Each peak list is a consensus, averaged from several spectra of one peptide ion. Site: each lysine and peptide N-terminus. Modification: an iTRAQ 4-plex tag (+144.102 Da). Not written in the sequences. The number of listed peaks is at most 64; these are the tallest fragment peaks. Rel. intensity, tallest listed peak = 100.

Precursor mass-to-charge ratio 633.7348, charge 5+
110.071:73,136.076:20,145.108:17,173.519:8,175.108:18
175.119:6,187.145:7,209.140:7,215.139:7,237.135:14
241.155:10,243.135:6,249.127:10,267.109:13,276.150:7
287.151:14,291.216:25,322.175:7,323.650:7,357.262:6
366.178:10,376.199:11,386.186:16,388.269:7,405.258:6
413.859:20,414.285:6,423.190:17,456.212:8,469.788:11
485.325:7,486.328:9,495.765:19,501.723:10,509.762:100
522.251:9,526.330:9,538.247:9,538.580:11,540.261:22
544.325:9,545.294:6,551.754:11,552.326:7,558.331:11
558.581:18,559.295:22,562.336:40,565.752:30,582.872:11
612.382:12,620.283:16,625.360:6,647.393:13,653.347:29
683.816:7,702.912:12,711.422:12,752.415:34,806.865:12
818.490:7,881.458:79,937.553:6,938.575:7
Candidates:
#1 DRDDQNNQHVYTIQELINKFNK (prob. 99%)
Modifications: only the fixed ones; Explained intensity: 32%; Backbone bonds with an ion: 14 of 21
Explained peaks:
110.071: imm H
136.076: imm Y
145.108: intact tag
291.216: y1
323.650: b4(2+)
405.258: y2
423.190: b9(3+)
456.212: b10(3+)
469.788: y5(2+)
501.723: b7(2+)
526.330: y6(2+)
552.326: y3
565.752: b8(2+)
582.872: y7(2+)
647.393: y8(2+)
683.816: b10(2+)
702.912: y9-17(2+)
711.422: y9(2+)
806.865: b12-18(2+)
818.490: y11(2+)
938.575: y5

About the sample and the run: Species of origin: Plasmodium falciparum. The technique used to fragment the peptides was HCD.